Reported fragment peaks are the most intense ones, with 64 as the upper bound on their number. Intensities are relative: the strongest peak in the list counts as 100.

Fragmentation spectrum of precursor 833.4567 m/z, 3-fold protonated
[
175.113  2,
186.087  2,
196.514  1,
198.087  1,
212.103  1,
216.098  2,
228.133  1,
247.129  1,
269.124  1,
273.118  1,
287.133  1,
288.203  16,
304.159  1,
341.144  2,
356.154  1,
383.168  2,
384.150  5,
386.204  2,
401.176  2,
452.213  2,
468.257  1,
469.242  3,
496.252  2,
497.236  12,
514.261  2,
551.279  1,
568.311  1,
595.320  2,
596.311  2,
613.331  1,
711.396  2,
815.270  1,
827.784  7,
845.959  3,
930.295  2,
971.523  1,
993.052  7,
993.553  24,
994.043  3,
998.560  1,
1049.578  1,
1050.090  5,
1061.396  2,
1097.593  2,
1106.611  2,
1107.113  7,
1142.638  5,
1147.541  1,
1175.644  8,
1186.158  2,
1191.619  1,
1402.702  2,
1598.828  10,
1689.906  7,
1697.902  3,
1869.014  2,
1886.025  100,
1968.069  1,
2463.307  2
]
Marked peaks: 288.203 [y2 +LR], 1175.644 [y11], 1689.906 [y15], 1886.025 [y17 +PV], 993.052 [y18^2 +V], 1106.611 [y20^2 +NI], 216.098 [b2 +QS], 287.133 [b3 +A], 401.176 [b4 +N], 514.261 [b5 +I], 613.331 [b6 +V], 386.204 [y3-17], 1869.014 [y17-17], 1968.069 [y18-17], 198.087 [b2-18], 269.124 [b3-18], 383.168 [b4-18], 384.150 [b4-17], 496.252 [b5-18], 497.236 [b5-17], 595.320 [b6-18], 827.784 [prec-17^3], 186.087 [internal AN], 212.103 [internal PN], 228.133 [internal NI], 273.118 [internal SAN], 711.396 [internal PVPNFR]
Call: QSANIVPVPNFRPPPPPSSIDLR
Confidence in the match: 0.90
Other possibilities: none
Molecular formula: C113H180N32O32 | Share of listed intensity explained: 66% | Protein match: Uncharacterized protein (SMACR_01546, A0A8S9A0V1) | Measured neutral mass: 2497.348 Da | Residues whose order the peaks leave open: Q1-S2, P7-V8, P9-R12, P13-D21, L22-R23

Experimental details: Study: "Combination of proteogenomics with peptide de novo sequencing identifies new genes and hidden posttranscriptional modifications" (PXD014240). Sample: Sordaria macrospora. Sample conditions: strain: R19027 (wild type); genotype: wild type; genome: PRJNA391581; material: mycelium; time: 7 days; medium: BMM liquid medium; method: trypsin digestion, pH 8. Digestion enzyme: trypsin.